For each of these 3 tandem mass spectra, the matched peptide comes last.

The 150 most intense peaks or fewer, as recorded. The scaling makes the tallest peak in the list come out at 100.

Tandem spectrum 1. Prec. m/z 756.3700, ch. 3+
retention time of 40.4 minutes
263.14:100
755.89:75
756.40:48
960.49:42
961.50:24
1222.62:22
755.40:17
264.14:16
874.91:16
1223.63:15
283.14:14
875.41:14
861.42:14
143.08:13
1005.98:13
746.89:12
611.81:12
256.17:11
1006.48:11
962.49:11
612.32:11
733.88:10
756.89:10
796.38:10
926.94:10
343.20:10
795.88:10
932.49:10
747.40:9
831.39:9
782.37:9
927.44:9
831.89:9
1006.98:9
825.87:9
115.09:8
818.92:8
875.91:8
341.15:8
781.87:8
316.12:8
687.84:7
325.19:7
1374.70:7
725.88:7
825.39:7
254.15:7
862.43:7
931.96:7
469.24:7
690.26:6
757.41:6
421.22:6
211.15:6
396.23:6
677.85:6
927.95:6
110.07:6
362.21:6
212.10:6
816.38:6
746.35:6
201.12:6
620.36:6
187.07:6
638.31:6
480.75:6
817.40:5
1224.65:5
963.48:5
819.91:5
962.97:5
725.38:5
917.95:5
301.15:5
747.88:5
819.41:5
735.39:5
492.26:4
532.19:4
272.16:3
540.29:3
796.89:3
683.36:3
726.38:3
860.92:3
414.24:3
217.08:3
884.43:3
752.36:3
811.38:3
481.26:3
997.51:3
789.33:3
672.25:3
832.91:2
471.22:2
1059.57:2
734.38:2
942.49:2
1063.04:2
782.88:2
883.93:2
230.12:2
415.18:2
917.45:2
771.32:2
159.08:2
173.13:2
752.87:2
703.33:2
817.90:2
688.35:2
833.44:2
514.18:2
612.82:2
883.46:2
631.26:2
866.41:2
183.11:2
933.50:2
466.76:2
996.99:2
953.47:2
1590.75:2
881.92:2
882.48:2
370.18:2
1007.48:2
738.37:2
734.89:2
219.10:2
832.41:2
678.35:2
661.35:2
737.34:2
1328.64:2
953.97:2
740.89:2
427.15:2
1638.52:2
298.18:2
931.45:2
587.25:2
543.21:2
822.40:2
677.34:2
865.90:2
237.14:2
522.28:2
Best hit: AALSASEGEEVPQDKAPSHVPF picked at isotope +1, 90%
PTMs: none | Matched intensity: 44%
Peak identities:
m/z 110.07: Imm-H
m/z 115.09: a2
m/z 143.08: b2
m/z 159.08: int(SA)
m/z 173.13: int(LS-CO)
m/z 183.11: int(LS-H2O)
m/z 187.07: int(EG)
m/z 201.12: int(LS)
m/z 217.08: int(SE)
m/z 237.14: int(HV)
m/z 254.15: int(ALS-H2O)
m/z 256.17: b3
m/z 263.14: y2
m/z 264.14: y2 13C
m/z 272.16: int(ALS)
m/z 316.12: int(EGE)
m/z 325.19: b4-H2O
m/z 341.15: int(PQD)
m/z 343.20: b4
m/z 362.21: y3
m/z 396.23: b5-H2O
m/z 414.24: b5
m/z 415.18: int(GEEV)
m/z 421.22: int(PSHV)
m/z 469.24: int(PQDK)
m/z 481.26: y4-H2O
m/z 611.81: y11^2
m/z 612.32: y11^2 13C
m/z 612.82: y11^2 13C2
m/z 661.35: y12^2
m/z 683.36: y6
m/z 725.88: y13^2
m/z 726.38: y13^2 13C
m/z 781.87: y14-NH3^2
m/z 782.37: y14-NH3^2 13C
m/z 782.88: y14-NH3^2 13C2
m/z 816.38: b9
m/z 818.92: y15^2
m/z 832.41: b17-NH3^2
m/z 832.91: b17-NH3^2 13C
m/z 874.91: y16-NH3^2
m/z 875.41: y16-NH3^2 13C
m/z 875.91: y16-NH3^2 13C2
m/z 882.48: y8
m/z 926.94: y17^2
m/z 927.44: y17^2 13C
m/z 927.95: y17^2 13C2
m/z 953.47: y18-H2O^2
m/z 953.97: y18-H2O^2 13C
m/z 996.99: y19-H2O^2
m/z 997.51: y9
m/z 1005.98: y19^2
m/z 1006.48: y19^2 13C
m/z 1006.98: y19^2 13C2
m/z 1007.48: y19^2 13C3
m/z 1222.62: y11
m/z 1223.63: y11 13C

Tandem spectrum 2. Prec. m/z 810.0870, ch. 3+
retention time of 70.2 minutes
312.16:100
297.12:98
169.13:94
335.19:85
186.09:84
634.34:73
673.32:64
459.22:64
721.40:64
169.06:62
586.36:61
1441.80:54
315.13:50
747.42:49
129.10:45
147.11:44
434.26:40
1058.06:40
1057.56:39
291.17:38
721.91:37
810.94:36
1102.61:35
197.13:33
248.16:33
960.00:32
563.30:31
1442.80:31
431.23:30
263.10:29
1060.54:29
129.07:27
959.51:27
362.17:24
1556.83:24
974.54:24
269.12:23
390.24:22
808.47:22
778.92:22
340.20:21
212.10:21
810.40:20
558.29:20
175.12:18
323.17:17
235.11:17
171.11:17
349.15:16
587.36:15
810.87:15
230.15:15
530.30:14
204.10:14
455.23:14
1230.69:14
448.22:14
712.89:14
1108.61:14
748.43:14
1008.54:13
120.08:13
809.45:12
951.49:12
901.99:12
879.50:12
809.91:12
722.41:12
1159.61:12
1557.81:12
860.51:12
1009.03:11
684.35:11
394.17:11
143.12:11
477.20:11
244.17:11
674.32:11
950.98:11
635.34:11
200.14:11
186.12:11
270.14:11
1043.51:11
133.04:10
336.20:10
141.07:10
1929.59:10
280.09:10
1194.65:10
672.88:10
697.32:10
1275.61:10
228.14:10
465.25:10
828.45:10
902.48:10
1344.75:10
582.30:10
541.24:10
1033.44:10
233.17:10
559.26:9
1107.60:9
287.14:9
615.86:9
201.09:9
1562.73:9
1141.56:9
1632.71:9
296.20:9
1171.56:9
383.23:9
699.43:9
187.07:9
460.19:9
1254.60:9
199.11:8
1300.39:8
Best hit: EGQPVDFVDPNKQNLIAEVSTK, 99%
PTMs: none | Mass error: +4.5 ppm | Matched intensity: 70%
Peak identities:
m/z 120.08: Imm-F
m/z 129.10: y1-H2O
m/z 147.11: y1
m/z 169.06: b2-H2O
m/z 169.13: int(PV-CO)
m/z 186.09: int(GQ)
m/z 187.07: b2
m/z 197.13: int(PV)
m/z 200.14: int(NL-CO)
m/z 201.09: int(AE)
m/z 212.10: int(PN)
m/z 228.14: int(NL)
m/z 230.15: y2-H2O
m/z 235.11: int(DF-CO)
m/z 248.16: y2
m/z 263.10: int(DF)
m/z 287.14: a3
m/z 297.12: b3-H2O
m/z 312.16: int(PVD)
m/z 315.13: b3
m/z 335.19: y3
m/z 336.20: y3 13C
m/z 340.20: int(PNK)
m/z 362.17: int(VDF)
m/z 394.17: b4-H2O
m/z 434.26: y4
m/z 455.23: int(DPNK)
m/z 459.22: int(PVDF)
m/z 477.20: int(DFVD)
m/z 558.29: int(PVDFV)
m/z 563.30: y5
m/z 582.30: int(PNKQN)
m/z 615.86: y11^2
m/z 634.34: y6
m/z 635.34: y6 13C
m/z 672.88: y12^2
m/z 673.32: int(PVDFVD)
m/z 712.89: y13-NH3^2
m/z 721.40: y13^2
m/z 721.91: y13^2 13C
m/z 722.41: y13^2 13C2
m/z 747.42: y7
m/z 748.43: y7 13C
m/z 778.92: y14^2
m/z 828.45: y15^2
m/z 860.51: y8
m/z 901.99: y16^2
m/z 902.48: y16^2 13C
m/z 950.98: y17-NH3^2
m/z 951.49: y17-NH3^2 13C
m/z 959.51: y17^2
m/z 960.00: y17^2 13C
m/z 974.54: y9
m/z 1009.03: y18^2
m/z 1057.56: y19^2
m/z 1058.06: y19^2 13C
m/z 1102.61: y10
m/z 1141.56: b21^2
m/z 1230.69: y11
m/z 1344.75: y12
m/z 1441.80: y13
m/z 1442.80: y13 13C
m/z 1556.83: y14

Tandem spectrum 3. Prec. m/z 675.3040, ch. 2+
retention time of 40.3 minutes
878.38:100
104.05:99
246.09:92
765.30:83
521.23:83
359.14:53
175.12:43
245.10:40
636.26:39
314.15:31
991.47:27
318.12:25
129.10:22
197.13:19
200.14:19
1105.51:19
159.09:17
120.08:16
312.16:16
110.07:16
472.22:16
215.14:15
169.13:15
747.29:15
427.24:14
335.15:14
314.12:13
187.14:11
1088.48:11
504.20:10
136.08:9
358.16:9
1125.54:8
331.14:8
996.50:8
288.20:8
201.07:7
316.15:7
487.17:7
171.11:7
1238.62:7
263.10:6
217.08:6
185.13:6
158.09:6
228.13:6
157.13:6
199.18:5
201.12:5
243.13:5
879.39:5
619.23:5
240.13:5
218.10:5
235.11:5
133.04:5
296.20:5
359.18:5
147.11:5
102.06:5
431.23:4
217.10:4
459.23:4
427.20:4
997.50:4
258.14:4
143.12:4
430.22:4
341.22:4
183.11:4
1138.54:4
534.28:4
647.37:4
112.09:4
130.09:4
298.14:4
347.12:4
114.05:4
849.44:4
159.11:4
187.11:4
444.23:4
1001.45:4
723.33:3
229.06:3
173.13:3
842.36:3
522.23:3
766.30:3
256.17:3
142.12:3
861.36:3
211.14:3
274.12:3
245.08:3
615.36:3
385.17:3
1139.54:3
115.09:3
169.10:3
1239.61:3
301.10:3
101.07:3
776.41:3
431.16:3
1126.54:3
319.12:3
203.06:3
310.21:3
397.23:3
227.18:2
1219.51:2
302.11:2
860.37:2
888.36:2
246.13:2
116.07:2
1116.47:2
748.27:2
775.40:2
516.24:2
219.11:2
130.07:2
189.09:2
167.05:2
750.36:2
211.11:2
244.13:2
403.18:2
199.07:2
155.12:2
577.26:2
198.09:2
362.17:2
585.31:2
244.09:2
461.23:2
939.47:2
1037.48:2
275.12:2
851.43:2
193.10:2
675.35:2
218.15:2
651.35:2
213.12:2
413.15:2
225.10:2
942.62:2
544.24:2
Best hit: (ac)-AMNLLEDWC(cam)R, 99%
PTMs: acetylation on the N-terminus and carbamidomethylation on C9 | Mass error: +2.3 ppm | Matched intensity: 67%
Peak identities:
m/z 102.06: Imm-E
m/z 104.05: Imm-M
m/z 112.09: Imm-R-NH3
m/z 114.05: b1
m/z 133.04: Imm-C(cam)
m/z 158.09: y1-NH3
m/z 159.09: Imm-W
m/z 175.12: y1
m/z 199.18: int(LL-CO)
m/z 200.14: int(NL-CO)
m/z 215.14: int(LE-CO)
m/z 217.08: int(ED-CO)
m/z 217.10: a2
m/z 218.10: int(MN-CO)
m/z 227.18: int(LL)
m/z 228.13: int(NL)
m/z 243.13: int(LE)
m/z 245.08: int(ED)
m/z 245.10: b2
m/z 246.09: int(MN)
m/z 274.12: int(DW-CO)
m/z 302.11: int(DW)
m/z 318.12: y2-NH3
m/z 319.12: int(WC(cam)-CO)
m/z 331.14: a3
m/z 335.15: y2
m/z 341.22: int(NLL)
m/z 347.12: int(WC(cam))
m/z 358.16: int(LED)
m/z 359.14: b3
m/z 359.18: int(MNL)
m/z 413.15: int(EDW-H2O)
m/z 431.16: int(EDW)
m/z 444.23: a4
m/z 472.22: b4
m/z 504.20: y3-NH3
m/z 521.23: y3
m/z 522.23: y3 13C
m/z 544.24: int(LEDW)
m/z 585.31: b5
m/z 619.23: y4-NH3
m/z 636.26: y4
m/z 747.29: y5-H2O
m/z 748.27: y5-NH3
m/z 765.30: y5
m/z 766.30: y5 13C
m/z 860.37: y6-H2O
m/z 861.36: y6-NH3
m/z 878.38: y6
m/z 879.39: y6 13C
m/z 991.47: y7
m/z 1088.48: y8-NH3
m/z 1105.51: y8

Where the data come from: Derived from Homo sapiens. Dissociation method: HCD.